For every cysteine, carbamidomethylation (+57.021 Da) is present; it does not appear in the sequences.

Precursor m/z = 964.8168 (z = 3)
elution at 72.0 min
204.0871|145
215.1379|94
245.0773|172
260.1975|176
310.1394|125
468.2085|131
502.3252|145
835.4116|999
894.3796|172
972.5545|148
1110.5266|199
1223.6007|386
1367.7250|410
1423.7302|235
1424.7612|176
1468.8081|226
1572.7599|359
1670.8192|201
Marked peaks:
260.1975,y2 +LK
502.3252,y4 +EI
972.5545,y8
1572.7599,y14
835.4116,y15++ +P
1110.5266,b10
1223.6007,b11 +L
468.2085,b5-H2O
215.1379,internal-IT
245.0773,internal-ED
310.1394,internal-PPD
Potential peptides: {"EAGLDITHICLPPDSGEDEIIDEILK": "60%", "none of these": "40%"}

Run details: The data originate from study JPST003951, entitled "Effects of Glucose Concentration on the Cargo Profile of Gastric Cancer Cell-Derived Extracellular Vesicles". Material from Mus musculus was analysed. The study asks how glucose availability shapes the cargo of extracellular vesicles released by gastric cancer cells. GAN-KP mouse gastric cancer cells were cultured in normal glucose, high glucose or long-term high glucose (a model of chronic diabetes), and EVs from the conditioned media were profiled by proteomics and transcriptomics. Sample details: strain: GAN-KP gastric cancer cells; material: extracellular vesicles from conditioned medium. Peptides were generated by digestion with trypsin. Measured on Q Exactive.